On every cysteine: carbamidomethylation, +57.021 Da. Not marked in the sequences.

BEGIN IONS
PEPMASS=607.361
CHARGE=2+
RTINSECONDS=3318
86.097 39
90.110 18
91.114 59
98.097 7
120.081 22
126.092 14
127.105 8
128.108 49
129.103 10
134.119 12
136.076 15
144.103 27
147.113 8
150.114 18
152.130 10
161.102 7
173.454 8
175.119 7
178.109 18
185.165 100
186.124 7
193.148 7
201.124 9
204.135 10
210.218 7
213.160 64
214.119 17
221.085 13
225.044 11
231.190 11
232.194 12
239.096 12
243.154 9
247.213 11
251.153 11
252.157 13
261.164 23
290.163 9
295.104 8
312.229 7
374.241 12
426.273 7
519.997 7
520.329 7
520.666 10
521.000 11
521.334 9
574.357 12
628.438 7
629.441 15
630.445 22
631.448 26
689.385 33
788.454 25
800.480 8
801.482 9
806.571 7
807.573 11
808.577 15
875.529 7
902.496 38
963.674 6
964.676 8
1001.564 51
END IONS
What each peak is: 147.113 = y1, 204.135 = y2, 374.241 = y4, 574.357 = y6, 689.385 = y7, 788.454 = y8, 902.496 = y9, 1001.564 = y10, 213.160 = b2, 312.229 = b3, 426.273 = b4, 129.103 = y1-H2O, 186.124 = y2-H2O, 185.165 = a2, 86.097 = L/I immonium
Assignment: LVVNVDSLGLGK
Certainty: firm, 99%
PTMs: none | Molecular formula: C54H96N14O17 | Calculated mass: 1212.7078 Da | Explained intensity: 39% | Bond coverage: 8 of 11 | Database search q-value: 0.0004 | Residues the ladder does not order: L1-V2, S7-L8, G9-L10

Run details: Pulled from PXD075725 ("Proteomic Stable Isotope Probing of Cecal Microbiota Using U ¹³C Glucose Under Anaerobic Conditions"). The sample: organism: mouse cecal microbiota; treatment: 100% U-13C glucose labelling; medium: deoxygenated M9 medium with 0.3 g/L sodium thioglycolate; setting: anaerobic incubation. enzyme=trypsin. Instrument used: Orbitrap Fusion Lumos. Fragmentation used: HCD.